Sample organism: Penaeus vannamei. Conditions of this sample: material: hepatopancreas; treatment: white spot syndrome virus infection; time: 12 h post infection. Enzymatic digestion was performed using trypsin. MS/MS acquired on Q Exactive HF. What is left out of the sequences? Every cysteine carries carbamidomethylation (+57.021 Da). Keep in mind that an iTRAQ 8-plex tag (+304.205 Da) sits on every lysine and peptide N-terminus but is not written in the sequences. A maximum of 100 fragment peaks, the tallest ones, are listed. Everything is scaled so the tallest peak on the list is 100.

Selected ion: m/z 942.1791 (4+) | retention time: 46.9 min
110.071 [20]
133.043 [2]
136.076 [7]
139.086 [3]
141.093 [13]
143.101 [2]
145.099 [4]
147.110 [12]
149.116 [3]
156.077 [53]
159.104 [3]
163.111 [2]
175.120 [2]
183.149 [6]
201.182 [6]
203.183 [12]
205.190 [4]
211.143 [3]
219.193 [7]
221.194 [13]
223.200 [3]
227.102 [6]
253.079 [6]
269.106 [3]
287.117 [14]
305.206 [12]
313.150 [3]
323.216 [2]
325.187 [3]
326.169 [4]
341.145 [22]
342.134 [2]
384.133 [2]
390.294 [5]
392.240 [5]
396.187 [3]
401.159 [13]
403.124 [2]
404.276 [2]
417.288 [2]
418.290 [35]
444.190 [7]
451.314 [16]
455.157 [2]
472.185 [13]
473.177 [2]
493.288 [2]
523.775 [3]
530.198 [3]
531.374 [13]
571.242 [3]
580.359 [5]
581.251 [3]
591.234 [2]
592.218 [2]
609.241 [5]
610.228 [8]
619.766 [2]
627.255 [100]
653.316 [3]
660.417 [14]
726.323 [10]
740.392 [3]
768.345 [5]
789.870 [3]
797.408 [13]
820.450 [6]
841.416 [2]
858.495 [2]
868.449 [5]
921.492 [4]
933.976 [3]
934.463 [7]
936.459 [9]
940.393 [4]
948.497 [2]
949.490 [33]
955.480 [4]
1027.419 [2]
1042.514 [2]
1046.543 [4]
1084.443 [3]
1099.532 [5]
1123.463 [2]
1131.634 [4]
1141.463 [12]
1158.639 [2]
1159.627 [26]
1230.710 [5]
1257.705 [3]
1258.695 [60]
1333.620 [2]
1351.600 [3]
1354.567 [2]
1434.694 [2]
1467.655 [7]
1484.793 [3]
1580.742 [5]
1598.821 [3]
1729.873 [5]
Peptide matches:
* STCN[+0.9840]GDSGGPLNLN[+0.9840]GM[+15.9949]TYGITSFGSSAGCEK, 80%
* STCN[+0.9840]GDSGGPLNLNGM[+15.9949]TYGITSFGSSAGCEK selected as M+1, 5%
Assignments, taking the likeliest candidate: 133.04 immonium C(cam); 136.08 immonium Y; 392.24 b(1); 451.31 y(1); 493.29 b(2); 580.36 y(2); 653.32 b(3); 740.39 y(3); 768.35 b(4); 797.41 y(4); 868.45 y(5); 940.39 b(6); 955.48 y(6); 1027.42 b(7); 1042.51 y(7); 1084.44 b(8); 1099.53 y(8); 1123.46 b(9)-18; 1141.46 b(9); 1333.62 y(10); 1351.60 b(11); 1434.69 y(11)